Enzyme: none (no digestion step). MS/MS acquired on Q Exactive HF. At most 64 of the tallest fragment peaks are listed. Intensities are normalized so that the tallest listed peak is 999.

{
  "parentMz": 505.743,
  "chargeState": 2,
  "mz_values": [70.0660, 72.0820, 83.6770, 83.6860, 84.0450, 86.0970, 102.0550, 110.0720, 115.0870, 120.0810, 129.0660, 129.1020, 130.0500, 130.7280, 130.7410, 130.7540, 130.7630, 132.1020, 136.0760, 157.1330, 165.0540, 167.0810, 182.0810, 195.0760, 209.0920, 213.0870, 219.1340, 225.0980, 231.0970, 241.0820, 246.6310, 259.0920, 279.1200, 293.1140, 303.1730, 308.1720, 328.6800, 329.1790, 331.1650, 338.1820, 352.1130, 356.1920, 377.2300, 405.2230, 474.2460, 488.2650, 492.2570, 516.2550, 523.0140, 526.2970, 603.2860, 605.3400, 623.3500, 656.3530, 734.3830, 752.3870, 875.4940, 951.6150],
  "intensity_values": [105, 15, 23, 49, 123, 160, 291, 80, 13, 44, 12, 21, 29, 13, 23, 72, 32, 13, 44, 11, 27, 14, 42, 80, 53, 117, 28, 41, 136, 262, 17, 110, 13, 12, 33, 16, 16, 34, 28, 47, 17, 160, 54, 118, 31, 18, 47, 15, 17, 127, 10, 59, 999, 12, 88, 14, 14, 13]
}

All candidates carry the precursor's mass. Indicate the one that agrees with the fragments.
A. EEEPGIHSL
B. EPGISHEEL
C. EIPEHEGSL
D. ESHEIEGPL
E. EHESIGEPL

Chosen: A (EEEPGIHSL). In terms of matched b and y ions, the counts are 7 for A, 1 for B, 2 for C, 1 for D and 1 for E.

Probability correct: 99%
Peaks accounted for: y(1)+ 132.1020, y(2)+ 219.1340, y(3)+ 356.1920, y(5)+ 526.2970, y(6)+ 623.3500, y(7)+ 752.3870, b(2)+ 259.0920, y(3)-H2O+ 338.1820, y(6)-H2O+ 605.3400, y(6)-H2O++ 303.1730, y(7)-H2O+ 734.3830, b(2)-H2O+ 241.0820, a(1)+ 102.0550, a(2)+ 231.0970, int. HS 225.0980, int. GIH 308.1720, int. PGIH 405.2230, int. PGIHS 492.2570, immonium P 70.0660, immonium E-H2O 84.0450, immonium L/I 86.0970, immonium H 110.0720